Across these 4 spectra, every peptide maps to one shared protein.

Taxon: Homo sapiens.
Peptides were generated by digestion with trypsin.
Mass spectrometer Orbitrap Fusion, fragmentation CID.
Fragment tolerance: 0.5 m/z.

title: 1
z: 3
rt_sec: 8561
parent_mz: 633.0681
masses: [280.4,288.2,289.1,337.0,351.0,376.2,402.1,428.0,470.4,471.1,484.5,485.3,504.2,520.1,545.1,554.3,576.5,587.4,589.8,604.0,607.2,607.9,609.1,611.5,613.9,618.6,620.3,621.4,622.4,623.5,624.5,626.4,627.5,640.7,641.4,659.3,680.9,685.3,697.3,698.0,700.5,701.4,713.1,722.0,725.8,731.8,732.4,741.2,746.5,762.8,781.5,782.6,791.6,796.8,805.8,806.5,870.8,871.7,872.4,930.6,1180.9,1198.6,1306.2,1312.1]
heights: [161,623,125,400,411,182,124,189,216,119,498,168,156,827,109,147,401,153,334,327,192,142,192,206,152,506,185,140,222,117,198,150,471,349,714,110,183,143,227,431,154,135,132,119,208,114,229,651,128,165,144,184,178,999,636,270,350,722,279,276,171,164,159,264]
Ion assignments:
ion	m/z
y2	288.2
b2++	351.0
b4++	428.0
b5++	484.5
y4	504.2
b6++	520.1
b7++	576.5
b1	587.4
b8++	640.7
b2	700.5
b10++	741.2
y6	746.5
b11++	805.8
y8	930.6
Call: (tmt)-K(tmt)LPGIALELSELR - 0.99

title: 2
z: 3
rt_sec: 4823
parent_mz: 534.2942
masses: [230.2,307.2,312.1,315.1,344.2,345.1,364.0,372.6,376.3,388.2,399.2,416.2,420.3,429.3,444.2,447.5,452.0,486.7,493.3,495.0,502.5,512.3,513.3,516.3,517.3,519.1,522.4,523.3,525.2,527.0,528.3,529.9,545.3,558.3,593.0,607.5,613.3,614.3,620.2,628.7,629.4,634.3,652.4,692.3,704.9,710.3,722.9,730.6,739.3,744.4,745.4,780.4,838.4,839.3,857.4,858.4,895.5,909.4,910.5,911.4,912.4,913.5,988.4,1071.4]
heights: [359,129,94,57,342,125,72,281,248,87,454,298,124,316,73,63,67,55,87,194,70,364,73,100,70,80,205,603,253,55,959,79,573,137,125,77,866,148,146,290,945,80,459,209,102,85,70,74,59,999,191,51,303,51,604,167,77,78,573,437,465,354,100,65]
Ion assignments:
ion	m/z
y5++	307.2
y2	312.1
b4++	315.1
y6++	372.6
y3	399.2
a2	416.2
b6-H2O++ or y7-H2O++	420.3
y7++ or b6++	429.3
b2	444.2
y8++	486.7
b7++	495.0
y4	512.3
y9++	522.4
prec-H2O+++	528.3
b8++	545.3
b3	558.3
b9-H2O++	593.0
y5	613.3
y5 isotope	614.3
b4	629.4
b11-H2O++	704.9
y6 or b5	744.4
y7 or b6	857.4
b7	988.4
Call: (tmt)-TLNADLMTLSHR - 0.99

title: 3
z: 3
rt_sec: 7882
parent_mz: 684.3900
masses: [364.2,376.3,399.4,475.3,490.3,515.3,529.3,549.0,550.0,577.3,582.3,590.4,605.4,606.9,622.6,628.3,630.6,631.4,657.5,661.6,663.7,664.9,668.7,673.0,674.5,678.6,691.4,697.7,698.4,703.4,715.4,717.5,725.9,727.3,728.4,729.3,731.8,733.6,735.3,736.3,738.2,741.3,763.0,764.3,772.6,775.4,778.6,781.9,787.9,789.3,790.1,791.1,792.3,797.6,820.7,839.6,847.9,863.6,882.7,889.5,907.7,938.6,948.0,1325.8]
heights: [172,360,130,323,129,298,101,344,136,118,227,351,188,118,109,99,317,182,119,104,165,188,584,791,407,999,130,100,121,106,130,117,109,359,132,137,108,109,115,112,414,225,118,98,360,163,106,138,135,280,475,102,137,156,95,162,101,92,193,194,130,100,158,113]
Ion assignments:
ion	m/z
y1	376.3
y2	490.3
b9++	549.0
y3	577.3
y9++	628.3
b10++	630.6
b5	698.4
b12++	738.2
b13-H2O++	772.6
y5-NH3	775.4
b13++	781.9
y5	792.3
b6	797.6
y14++	847.9
Call: (tmt)-QGVLAVIDAYNTSNK(tmt) - 0.99

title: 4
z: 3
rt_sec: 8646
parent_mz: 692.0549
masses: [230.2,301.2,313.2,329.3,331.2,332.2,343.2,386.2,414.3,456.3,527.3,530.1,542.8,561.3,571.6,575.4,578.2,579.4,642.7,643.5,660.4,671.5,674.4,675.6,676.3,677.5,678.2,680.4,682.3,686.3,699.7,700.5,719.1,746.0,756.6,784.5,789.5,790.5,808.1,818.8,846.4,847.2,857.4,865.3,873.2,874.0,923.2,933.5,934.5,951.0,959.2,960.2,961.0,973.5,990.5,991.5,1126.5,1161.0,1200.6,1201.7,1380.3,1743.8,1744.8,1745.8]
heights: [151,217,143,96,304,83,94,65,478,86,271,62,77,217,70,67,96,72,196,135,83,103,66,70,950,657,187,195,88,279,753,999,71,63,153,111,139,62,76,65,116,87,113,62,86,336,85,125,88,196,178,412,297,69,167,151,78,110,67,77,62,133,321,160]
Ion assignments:
ion	m/z
a1	301.2
y2-H2O	313.2
b1	329.3
y2	331.2
y4-NH3	530.1
y9++	542.8
b3	561.3
y10++	571.6
y5	660.4
b4	676.3
prec-H2O+++	686.3
y13++	699.7
b5	789.5
b5 isotope	790.5
y15++	808.1
b6	846.4
y7-NH3	857.4
y16++	873.2
b7	933.5
b7 isotope	934.5
b16++	951.0
b8	990.5
b10	1200.6
b15	1743.8
Call: (tmt)-VMTDLGSGPITLLTDRR - 0.99

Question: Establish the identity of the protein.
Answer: Laminin subunit alpha-1 (LAMA1, P25391).